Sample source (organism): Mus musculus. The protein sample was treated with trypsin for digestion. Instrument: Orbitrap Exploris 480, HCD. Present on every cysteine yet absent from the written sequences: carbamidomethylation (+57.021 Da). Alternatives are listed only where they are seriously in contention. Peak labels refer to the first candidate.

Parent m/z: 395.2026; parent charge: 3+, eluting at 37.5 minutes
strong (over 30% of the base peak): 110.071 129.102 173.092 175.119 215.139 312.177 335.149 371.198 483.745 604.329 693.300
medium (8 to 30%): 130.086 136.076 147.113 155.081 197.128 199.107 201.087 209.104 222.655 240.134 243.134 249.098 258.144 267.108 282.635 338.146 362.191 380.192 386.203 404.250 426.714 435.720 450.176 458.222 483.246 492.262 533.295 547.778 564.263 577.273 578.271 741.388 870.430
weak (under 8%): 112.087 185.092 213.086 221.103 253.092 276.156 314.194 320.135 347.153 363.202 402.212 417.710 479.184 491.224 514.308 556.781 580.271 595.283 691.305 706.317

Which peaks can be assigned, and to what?
y(1) +K = 147.113; y(2) +E = 276.156; y(3) +K = 404.250; y(4) +E = 533.295; y(5) +A = 604.329; y(6) +H = 741.388; y(6)^2+ = 371.198; y(7) +E = 870.430; y(7)^2+ = 435.720; y(8)^2+ +I = 492.262; y(9)^2+ +E = 556.781; b(2) +AE = 201.087; b(5) +IEH = 580.271; y(1)-H2O = 129.102; y(1)-NH3 = 130.086; y(2)-H2O = 258.144; y(6)-H2O^2+ = 362.191; y(7)-H2O^2+ = 426.714; y(8)-NH3^2+ = 483.745; y(9)-H2O^2+ = 547.778; a(2) = 173.092; internal HA = 209.104; internal EI-CO = 215.139; internal EI = 243.134; internal EH-H2O = 249.098; internal EH = 267.108; internal EHA-H2O = 320.135; internal EHA = 338.146; internal IEH = 380.192; internal AEKE = 458.222; imm. H = 110.071

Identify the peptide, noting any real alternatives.
AEIEHAEKEK
Chance of being right: 99%

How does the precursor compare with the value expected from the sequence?
The calculated m/z is 395.2033, so the error is -1.8 ppm.

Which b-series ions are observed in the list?
b2 and b5.

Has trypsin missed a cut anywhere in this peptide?
1 left uncut: after K8.